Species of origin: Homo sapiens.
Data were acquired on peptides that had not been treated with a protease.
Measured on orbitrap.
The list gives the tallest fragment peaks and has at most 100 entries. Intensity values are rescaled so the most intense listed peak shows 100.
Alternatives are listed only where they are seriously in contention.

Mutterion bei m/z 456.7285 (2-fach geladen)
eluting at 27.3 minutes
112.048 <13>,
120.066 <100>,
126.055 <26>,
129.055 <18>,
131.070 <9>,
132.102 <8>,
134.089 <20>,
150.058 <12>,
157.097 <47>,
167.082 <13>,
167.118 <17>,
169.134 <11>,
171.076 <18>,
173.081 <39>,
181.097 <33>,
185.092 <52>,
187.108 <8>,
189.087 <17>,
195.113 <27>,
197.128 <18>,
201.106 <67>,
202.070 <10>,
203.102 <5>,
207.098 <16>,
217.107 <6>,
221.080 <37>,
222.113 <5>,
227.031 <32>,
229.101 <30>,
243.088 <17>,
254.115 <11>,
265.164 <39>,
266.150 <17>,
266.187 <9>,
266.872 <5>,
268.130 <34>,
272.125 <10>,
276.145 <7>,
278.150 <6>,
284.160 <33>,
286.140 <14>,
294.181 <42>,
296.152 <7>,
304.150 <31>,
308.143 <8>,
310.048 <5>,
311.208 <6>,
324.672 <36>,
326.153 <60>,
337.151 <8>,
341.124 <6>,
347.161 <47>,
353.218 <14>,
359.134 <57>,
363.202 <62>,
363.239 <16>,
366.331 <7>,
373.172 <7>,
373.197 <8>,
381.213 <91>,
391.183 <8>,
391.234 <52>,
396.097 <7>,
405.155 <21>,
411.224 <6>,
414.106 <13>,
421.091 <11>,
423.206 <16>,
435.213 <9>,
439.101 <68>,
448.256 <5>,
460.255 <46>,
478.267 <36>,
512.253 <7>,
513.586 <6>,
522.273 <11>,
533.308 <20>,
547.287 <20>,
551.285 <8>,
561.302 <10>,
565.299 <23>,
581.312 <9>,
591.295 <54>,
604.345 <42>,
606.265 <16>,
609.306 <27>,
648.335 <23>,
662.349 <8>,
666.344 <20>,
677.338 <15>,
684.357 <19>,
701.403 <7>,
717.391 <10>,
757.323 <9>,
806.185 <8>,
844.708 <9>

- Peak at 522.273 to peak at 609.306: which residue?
  The observed gap, 87.033, agrees with the residue mass of serine (S), 87.032.

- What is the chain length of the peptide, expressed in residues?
  Peptide length = 9 residues.

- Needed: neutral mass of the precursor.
  (m/z − 1.00728) × 2 = 911.442 Da.

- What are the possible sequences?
  1. MPPPVSPST (confidence 0.99)

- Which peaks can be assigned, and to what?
  120.066	y(1)
189.087	y(2)-H2O
201.106	a(2)
207.098	y(2)
229.101	b(2)
254.115	internal SPS-H2O
266.150	internal PVS-H2O
272.125	internal SPS
284.160	internal PVS
286.140	y(3)-H2O
294.181	internal PPV
304.150	y(3)
308.143	b(3)-H2O
326.153	b(3)
373.172	y(4)-H2O
381.213	internal PPVS
391.183	y(4)
391.234	internal PPPV
423.206	b(4)
478.267	internal PPPVS
522.273	b(5)
565.299	internal PPVSPS
581.312	a(6)
591.295	b(6)-H2O
609.306	b(6)
666.344	y(7)-H2O
684.357	y(7)

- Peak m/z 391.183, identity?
  The peak at m/z 391.183 comes from y(4), that is, the last 4 residues (SPST), charge 1+.